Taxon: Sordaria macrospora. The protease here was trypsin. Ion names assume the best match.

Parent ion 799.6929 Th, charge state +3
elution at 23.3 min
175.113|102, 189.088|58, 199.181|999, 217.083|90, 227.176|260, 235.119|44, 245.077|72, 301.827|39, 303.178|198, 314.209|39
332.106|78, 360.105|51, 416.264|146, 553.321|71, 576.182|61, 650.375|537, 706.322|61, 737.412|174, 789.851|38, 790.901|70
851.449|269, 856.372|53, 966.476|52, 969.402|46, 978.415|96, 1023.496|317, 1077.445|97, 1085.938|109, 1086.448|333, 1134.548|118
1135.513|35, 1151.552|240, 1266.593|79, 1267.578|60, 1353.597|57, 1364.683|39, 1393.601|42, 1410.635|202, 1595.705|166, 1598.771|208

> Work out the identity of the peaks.
* 303.178 = y2 +QR
* 416.264 = y3 +L
* 553.321 = y4 +H
* 650.375 = y5 +P
* 737.412 = y6 +S
* 851.449 = y7 +N
* 966.476 = y8 +D
* 1023.496 = y9 +G
* 1151.552 = y10 +Q
* 1266.593 = y11 +D
* 1353.597 = y12 +S
* 1410.635 = y13 +G
* 1595.705 = y15 +GQ
* 1085.938 = y20²⁺
* 227.176 = b2 +LI
* 314.209 = b3 +S
* 1134.548 = y10-NH3
* 1393.601 = y13-NH3
* 789.851 = y15-NH3²⁺
* 1077.445 = y20-NH3²⁺
* 969.402 = b9-H2O
* 199.181 = a2
* 189.088 = int(SE-CO)
* 217.083 = int(SE)
* 235.119 = int(PH)
* 245.077 = int(ED)
* 360.105 = int(DED)

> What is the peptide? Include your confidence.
{"LISEDEDGQGSDQGDNSPHLQR": "99%"}

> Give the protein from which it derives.
ubiquitinyl hydrolase 1 (SMACR_07560, A0A8S8ZUB5), residues 296 to 317.